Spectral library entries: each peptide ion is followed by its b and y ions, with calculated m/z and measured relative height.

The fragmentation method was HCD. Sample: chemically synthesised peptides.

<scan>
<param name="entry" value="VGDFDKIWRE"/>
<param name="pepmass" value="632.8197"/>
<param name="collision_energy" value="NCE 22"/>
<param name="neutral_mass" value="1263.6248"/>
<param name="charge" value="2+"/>
<mz_values>157.097 272.124 304.162 419.193 490.241 497.261 534.219 554.775 559.293 583.285 603.325 662.314 731.420 775.398 846.447 961.478 993.515</mz_values>
<intensity_values>4 33 24 6 70 78 57 69 81 100 69 30 67 48 39 8 17</intensity_values>
<ann>"b2+" "b3+" "y2+" "b4+" "y3+" "y7++" "b5+" "y8++" "b9++" "y9++" "y4+" "b6+" "y5+" "b7+" "y6+" "b8+" "y7+"</ann>
</scan>

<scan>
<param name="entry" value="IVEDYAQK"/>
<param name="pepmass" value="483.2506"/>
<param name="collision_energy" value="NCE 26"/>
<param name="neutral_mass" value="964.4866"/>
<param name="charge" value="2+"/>
<mz_values>147.113 213.160 275.171 342.202 346.208 377.174 426.709 457.229 509.272 624.299 691.330 753.341 852.410</mz_values>
<intensity_values>2 30 3 1 3 1 4 1 6 10 1 100 30</intensity_values>
<ann>"y1+" "b2+" "y2+" "b3+" "y3+" "y6++" "y7++" "b4+" "y4+" "y5+" "b6+" "y6+" "y7+"</ann>
</scan>

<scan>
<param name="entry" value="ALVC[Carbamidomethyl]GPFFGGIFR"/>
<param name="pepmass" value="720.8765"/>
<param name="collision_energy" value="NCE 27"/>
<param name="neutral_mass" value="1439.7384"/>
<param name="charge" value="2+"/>
<mz_values>175.119 185.128 284.197 322.187 435.271 444.228 470.756 492.293 499.266 501.249 549.314 579.282 598.302 628.816 685.358 696.383 745.370 843.451 892.439 940.504 997.525 1006.482 1119.566 1157.556 1256.625 1266.634</mz_values>
<intensity_values>3 46 24 6 1 8 17 5 7 6 26 47 1 31 3 16 2 4 2 54 100 1 1 86 18 1</intensity_values>
<ann>"y1+" "b2+" "b3+" "y2+" "y3+" "b4+" "y8++" "y4+" "y9++" "b5+" "y5+" "y10++" "b6+" "y11++" "y12++" "y6+" "b7+" "y7+" "b8+" "y8+" "y9+" "b10+" "b11+" "y10+" "y11+" "b12+"</ann>
</scan>

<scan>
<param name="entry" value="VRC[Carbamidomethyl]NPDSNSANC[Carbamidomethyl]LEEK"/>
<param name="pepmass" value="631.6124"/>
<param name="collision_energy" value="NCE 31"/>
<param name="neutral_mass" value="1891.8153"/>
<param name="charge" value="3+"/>
<mz_values>147.113 256.177 276.155 371.669 405.198 415.185 416.207 472.206 475.716 515.722 518.282 530.250 608.262 678.313 682.293 742.330 792.356 829.362 863.393 943.405 950.425 1064.468 1151.500</mz_values>
<intensity_values>20 5 22 29 13 11 5 5 4 21 16 100 5 25 5 42 62 24 44 13 31 15 15</intensity_values>
<ann>"y1+" "b2+" "y2+" "b6++" "y3+" "b7++" "b3+" "b8++" "y8++" "b9++" "y4+" "b4+" "b11++" "y5+" "y12++" "b6+" "y6+" "b7+" "y7+" "b8+" "y8+" "y9+" "y10+"</ann>
</scan>

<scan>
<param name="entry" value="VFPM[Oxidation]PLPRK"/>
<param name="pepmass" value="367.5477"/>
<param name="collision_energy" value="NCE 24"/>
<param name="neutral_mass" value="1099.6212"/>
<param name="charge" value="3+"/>
<mz_values>147.113 200.637 247.144 305.705 344.197 379.223 400.267 427.749 491.232 501.284 513.351 588.285 610.404 757.439 854.492</mz_values>
<intensity_values>1 1 12 4 1 10 20 100 3 18 2 2 100 6 1</intensity_values>
<ann>"y1+" "y3++" "b2+" "y5++" "b3+" "y6++" "y3+" "y7++" "b4+" "y8++" "y4+" "b5+" "y5+" "y6+" "y7+"</ann>
</scan>

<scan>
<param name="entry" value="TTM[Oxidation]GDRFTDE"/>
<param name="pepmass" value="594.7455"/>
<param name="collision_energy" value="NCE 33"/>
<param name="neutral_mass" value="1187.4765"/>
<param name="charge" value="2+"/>
<mz_values>148.060 203.103 263.087 339.647 350.138 364.135 407.159 413.182 420.180 463.705 493.698 511.203 521.219 522.186 544.222 667.305 678.288 782.332 825.356 839.353 926.404 986.388 1041.431 1087.436</mz_values>
<intensity_values>63 82 82 1 3 9 1 4 12 1 13 3 5 1 17 12 5 9 6 100 7 64 6 5</intensity_values>
<ann>"y1+" "b2+" "y2+" "b6++" "b3+" "y3+" "b4+" "b7++" "y7++" "b8++" "y8++" "y4+" "b9++" "b5+" "y9++" "y5+" "b6+" "y6+" "b7+" "y7+" "b8+" "y8+" "b9+" "y9+"</ann>
</scan>